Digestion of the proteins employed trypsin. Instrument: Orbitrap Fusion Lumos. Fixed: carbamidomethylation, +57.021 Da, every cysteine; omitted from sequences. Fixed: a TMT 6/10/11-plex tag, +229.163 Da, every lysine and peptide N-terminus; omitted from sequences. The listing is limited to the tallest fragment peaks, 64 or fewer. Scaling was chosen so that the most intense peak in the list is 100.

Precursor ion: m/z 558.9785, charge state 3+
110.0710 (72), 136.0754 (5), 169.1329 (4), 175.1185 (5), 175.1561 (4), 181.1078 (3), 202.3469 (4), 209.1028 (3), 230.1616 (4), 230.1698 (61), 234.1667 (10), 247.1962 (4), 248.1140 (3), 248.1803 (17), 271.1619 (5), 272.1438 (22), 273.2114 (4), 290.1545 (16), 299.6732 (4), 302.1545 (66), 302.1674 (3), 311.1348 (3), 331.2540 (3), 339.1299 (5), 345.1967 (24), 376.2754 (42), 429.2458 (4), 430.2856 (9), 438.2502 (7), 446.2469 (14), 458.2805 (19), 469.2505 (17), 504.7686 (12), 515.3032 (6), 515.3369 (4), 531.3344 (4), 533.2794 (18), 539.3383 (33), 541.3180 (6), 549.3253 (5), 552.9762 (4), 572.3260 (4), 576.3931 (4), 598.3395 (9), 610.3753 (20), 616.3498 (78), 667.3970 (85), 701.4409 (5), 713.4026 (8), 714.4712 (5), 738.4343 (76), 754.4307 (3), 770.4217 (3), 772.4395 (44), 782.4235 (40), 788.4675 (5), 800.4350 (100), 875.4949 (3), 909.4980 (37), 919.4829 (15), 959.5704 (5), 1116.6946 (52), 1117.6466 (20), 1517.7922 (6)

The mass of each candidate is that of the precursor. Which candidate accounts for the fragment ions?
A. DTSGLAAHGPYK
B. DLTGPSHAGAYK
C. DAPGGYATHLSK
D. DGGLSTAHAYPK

Select B (DLTGPSHAGAYK). Compare the matched b and y ions: 5 for A, 15 for B, 3 for C and 3 for D.

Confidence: 99%
Ions assigned: 376.28 = y1 +K; 539.34 = y2 +Y; 610.38 = y3 +A; 667.40 = y4 +G; 738.43 = y5 +A; 875.49 = y6 +H; 438.25 = y6^2+; 345.20 = b1 +D; 458.28 = b2 +L; 616.35 = b4 +TG; 713.40 = b5 +P; 800.44 = b6 +S; 469.25 = b7^2+ +H; 504.77 = b8^2+ +A; 533.28 = b9^2+ +G; 541.32 = b3-18; 598.34 = b4-18; 782.42 = b6-18; 919.48 = b7-18; 430.29 = a2; 531.33 = a3; 772.44 = a6; 552.98 = parent-18^3+; 181.11 = int. HA-28; 209.10 = int. HA; 110.07 = H immonium; 136.08 = Y immonium; 230.17 = intact tag